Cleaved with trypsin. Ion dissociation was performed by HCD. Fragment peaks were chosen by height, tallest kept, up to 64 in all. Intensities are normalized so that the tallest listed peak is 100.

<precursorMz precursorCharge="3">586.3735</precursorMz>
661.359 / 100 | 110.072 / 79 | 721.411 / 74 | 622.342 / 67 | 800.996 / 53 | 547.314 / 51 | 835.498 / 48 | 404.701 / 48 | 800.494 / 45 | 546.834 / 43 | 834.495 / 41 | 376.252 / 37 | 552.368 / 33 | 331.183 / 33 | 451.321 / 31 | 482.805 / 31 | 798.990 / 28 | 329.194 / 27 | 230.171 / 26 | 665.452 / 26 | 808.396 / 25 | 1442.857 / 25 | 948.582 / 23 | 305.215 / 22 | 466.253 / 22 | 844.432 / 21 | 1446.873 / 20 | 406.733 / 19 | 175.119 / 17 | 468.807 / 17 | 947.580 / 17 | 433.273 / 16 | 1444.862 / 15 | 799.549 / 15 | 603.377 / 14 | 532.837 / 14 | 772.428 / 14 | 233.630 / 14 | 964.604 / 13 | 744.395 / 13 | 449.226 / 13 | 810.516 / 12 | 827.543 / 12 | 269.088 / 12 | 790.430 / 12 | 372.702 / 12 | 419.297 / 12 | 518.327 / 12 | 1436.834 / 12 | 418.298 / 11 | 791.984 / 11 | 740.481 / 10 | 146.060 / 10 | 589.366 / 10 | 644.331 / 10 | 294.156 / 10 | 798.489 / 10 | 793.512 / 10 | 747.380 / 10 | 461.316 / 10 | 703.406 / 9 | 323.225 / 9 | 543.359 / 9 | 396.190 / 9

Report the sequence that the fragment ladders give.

Precursor record: m/z 586.3735 | charge 3+ | neutral mass 1756.099 Da.

Start at 19.018 (water plus a proton) and follow the y series from the C-terminus:
y1 451.321: +432.303 = K(+304.21)
y2 552.368: +101.047 = T
y3 665.452: +113.084 = L/I
y4 793.512: +128.060 = Q
Intact peptide (MH+) less the final y ion: 963.59 = an unread stretch

b series, reading in from the N-terminus, initial value a proton (1.007):
b1 461.316: +460.309 = R with the terminal +304.21
b(n) 827.543: +366.227 = an unread stretch
b(n) 964.604: +137.061 = H

That gives (+304.21)-R<gap 366.227>HQLTK(+304.21); these steps do not settle the rest. L stands for leucine or isoleucine, which have the same mass.

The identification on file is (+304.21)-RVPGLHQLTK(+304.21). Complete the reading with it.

VPGL weighs 366.227, for the gap of 366.227.
The whole peptide comes to 1756.097 Da, against 1756.099 measured.

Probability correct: 99%
Matched peaks: 110.072 is imm(H), 305.215 is tag ion, 451.321 is y1, 461.316 is b1, 482.805 is b6++, 543.359 is b2-NH3, 546.834 is b7++, 552.368 is y2, 603.377 is b8++, 665.452 is y3, 793.512 is y4, 799.549 is a5, 810.516 is b5-NH3, 827.543 is b5, 947.580 is b6-NH3, 964.604 is b6
Looks chimeric with: (+304.21)-AGNNM(+15.99)LLVGVHGPR, charge 3, m/z 585.66; its peaks: 175.119 is y1, 329.194 is y3, 433.273 is b2, 466.253 is y4, 547.314 is b3, 622.342 is y6, 661.359 is b4, 721.411 is y7, 808.396 is b5, 834.495 is y8